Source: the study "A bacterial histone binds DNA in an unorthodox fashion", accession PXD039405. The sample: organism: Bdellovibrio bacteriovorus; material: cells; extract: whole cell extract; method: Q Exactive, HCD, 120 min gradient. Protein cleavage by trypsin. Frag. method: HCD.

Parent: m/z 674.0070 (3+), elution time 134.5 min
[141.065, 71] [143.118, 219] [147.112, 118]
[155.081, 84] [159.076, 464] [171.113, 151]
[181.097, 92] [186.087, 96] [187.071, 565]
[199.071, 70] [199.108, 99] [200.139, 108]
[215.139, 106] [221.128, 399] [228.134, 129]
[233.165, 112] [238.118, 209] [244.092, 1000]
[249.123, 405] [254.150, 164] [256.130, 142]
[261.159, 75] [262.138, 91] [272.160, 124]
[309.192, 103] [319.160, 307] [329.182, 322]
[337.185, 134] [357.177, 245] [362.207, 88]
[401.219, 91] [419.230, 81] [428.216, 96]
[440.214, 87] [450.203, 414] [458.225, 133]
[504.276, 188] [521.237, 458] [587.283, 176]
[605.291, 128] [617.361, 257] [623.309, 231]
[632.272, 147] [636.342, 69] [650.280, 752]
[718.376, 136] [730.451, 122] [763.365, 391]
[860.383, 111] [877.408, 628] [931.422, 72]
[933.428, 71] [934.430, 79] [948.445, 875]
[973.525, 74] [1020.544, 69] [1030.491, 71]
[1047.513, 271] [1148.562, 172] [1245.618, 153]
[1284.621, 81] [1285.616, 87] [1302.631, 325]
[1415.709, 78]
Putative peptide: DAGITFIGPTVANIEAMGDK
Confidence: firm, 99%
Modifications: none
Elemental formula: C88H142N22O30S
Theoretical neutral mass: 2018.9983 Da
Matched intensity: 90%
Bonds covered: 18 of 19
Protein: Acetyl-CoA carboxylase biotin carboxylase subunit (B9G79_00425, A0A1Z3N3U8)
Position in protein: 99-118
Fragment annotation:
internal-GI-CO	143.118
y1	147.112
internal-GP	155.081
a2	159.076
internal-GI	171.113
internal-PT-H2O	181.097
internal-AN	186.087
b2	187.071
internal-PT	199.108
internal-NI-CO	200.139
internal-IT	215.139
internal-TF-CO	221.128
internal-NI	228.134
internal-FI-CO	233.165
internal-GPT-H2O	238.118
b3	244.092
internal-TF	249.123
internal-GIT-H2O	254.150
internal-GPT	256.130
internal-FI	261.159
y2	262.138
internal-GIT	272.160
y3	319.160
a4	329.182
b4	357.177
internal-ITF	362.207
internal-GITF	419.230
internal-ANIE	428.216
b5-H2O	440.214
y4	450.203
b5	458.225
y5	521.237
b6-H2O	587.283
b6	605.291
y12++	623.309
y6-H2O	632.272
y6	650.280
b7	718.376
y7	763.365
y8-NH3	860.383
y8	877.408
y9-NH3	931.422
y9	948.445
y10-NH3	1030.491
y10	1047.513
y11	1148.562
y12	1245.618
y13-H2O	1284.621
y13-NH3	1285.616
y13	1302.631
y14	1415.709